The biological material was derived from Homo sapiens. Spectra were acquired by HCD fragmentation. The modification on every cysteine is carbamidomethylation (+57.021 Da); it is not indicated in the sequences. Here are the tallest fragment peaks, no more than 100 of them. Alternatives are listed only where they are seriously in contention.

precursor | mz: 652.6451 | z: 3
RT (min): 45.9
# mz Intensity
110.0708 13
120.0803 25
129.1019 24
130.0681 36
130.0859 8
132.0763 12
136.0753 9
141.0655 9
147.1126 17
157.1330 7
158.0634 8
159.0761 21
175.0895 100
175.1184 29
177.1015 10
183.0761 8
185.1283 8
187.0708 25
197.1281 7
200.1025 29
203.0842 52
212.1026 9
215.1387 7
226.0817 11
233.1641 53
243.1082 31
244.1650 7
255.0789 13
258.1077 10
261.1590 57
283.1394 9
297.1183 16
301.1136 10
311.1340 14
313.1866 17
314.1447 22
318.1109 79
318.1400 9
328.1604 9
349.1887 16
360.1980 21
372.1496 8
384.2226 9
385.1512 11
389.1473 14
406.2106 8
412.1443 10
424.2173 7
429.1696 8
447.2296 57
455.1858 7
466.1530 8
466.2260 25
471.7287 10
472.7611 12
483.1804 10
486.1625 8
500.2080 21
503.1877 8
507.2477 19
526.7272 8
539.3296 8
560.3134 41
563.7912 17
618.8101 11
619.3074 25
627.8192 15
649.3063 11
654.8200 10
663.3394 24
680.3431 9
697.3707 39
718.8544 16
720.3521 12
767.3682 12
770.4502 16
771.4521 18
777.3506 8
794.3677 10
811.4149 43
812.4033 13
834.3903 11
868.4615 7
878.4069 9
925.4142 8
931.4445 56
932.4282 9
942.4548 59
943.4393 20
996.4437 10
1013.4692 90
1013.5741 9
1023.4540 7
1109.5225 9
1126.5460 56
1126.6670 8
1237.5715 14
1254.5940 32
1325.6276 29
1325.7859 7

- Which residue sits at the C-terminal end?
  Arginine (R)

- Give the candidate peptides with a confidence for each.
  MADANQAQLAMNHLSGQR
Assignment confidence: confident
Next best: none in contention

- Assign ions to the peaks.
  175.0895  a2
318.1109  b3
942.4548  y8
447.2296  y4
203.0842  b2
811.4149  y7
560.3134  y5
697.3707  y6
175.1184  y1
619.3074  y11-NH3 2+
663.3394  y12 2+
314.1447  ANQ internal
360.1980  y3
507.2477  y9 2+
563.7912  y10 2+
313.1866  AQL internal
349.1887  y6 2+
718.8544  y13-NH3 2+
627.8192  y11 2+
389.1473  b4
110.0708  immonium H
618.8101  y11-H2O 2+
301.1136  DAN internal
654.8200  y12-NH3 2+
258.1077  ADA internal
471.7287  y8 2+
680.3431  y6-NH3
328.1604  QAQ internal
384.2226  AQLA internal
372.1496  ADAN internal
486.1625  b5-NH3
429.1696  DANQ internal
925.4142  b9-H2O
503.1877  b5
406.2106  y7 2+

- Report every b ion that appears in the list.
  b2, b3, b4 and b5.

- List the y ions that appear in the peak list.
  y1, y3, y4, y5, y6, y7, y8, y9, y10, y11 and y12.